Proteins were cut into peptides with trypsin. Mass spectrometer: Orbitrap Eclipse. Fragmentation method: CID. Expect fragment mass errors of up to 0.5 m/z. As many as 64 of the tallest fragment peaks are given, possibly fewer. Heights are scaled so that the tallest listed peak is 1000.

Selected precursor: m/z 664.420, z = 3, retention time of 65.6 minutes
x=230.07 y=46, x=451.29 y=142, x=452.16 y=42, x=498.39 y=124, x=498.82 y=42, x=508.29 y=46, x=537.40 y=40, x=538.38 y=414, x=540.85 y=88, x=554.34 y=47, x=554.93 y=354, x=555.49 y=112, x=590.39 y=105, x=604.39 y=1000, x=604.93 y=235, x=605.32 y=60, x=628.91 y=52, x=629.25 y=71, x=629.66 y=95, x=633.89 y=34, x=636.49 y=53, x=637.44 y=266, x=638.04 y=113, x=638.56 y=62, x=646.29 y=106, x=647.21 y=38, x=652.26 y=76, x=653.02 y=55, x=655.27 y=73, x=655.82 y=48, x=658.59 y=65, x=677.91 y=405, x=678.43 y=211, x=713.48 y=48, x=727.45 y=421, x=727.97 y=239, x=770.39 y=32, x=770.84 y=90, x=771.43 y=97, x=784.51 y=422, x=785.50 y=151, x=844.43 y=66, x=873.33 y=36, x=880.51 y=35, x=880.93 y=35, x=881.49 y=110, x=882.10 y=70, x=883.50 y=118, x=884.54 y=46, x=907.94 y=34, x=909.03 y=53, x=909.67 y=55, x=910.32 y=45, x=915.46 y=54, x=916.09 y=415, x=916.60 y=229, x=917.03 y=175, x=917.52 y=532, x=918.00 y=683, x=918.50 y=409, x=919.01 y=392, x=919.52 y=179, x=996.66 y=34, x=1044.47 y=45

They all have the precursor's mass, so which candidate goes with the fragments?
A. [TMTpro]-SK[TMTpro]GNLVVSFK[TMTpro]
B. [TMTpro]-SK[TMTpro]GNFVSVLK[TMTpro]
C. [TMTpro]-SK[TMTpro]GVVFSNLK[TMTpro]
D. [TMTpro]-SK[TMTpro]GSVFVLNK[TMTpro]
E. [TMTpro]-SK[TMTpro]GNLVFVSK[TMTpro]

The answer is [TMTpro]-SK[TMTpro]GNLVFVSK[TMTpro], option E.

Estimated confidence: confident, 99%
Assignments: 451.29 = y1, 452.16 = y1 isotope, 498.39 = b4++, 538.38 = y2, 554.93 = b5++, 604.39 = b6++, 637.44 = y3, 677.91 = b7++, 727.45 = b8++, 771.43 = b9++, 784.51 = y4, 785.50 = y4 isotope, 881.49 = b3, 883.50 = y5, 884.54 = y5 isotope, 996.66 = y6